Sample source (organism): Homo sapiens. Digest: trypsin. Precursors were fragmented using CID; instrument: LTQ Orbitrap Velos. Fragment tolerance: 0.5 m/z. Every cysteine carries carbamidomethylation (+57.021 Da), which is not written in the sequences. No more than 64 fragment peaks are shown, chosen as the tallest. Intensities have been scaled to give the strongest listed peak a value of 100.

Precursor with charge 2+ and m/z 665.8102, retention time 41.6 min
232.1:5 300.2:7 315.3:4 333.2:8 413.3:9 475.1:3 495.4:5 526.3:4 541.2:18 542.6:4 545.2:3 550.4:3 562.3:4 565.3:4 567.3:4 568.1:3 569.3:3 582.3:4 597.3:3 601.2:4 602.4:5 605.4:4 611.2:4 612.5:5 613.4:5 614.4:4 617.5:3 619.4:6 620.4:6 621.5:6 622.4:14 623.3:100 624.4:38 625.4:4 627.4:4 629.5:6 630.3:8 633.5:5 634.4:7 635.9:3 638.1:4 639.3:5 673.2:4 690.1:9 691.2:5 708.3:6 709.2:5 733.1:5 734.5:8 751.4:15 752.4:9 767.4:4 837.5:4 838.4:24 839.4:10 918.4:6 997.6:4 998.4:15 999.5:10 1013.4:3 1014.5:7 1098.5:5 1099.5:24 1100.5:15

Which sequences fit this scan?
CATCSQPILDR(+10)
Conf.: almost certain, 99%
Alternative assignments: none

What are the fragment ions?
232.1 = b2 | 300.2 = y2 | 315.3 = b3-H2O | 333.2 = b3 | 413.3 = y3 | 475.1 = b4-H2O | 526.3 = y4 | 541.2 = y9-H2O 2+ | 562.3 = b5-H2O | 605.4 = y5-H2O | 623.3 = y5 | 624.4 = y5 isotope | 690.1 = b6-H2O | 708.3 = b6 | 734.5 = y6-NH3 | 751.4 = y6 | 752.4 = y6 isotope | 838.4 = y7 | 839.4 = y7 isotope | 918.4 = b8 | 998.4 = y8 | 999.5 = y8 isotope | 1013.4 = b9-H2O | 1014.5 = b9-NH3 | 1099.5 = y9 | 1100.5 = y9 isotope

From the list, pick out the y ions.
y2, y3, y4, y5, y6, y7, y8 and y9.

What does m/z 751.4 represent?
mz=751.4; ion=y6; description=the last 6 residues (QPILDR), charge 1+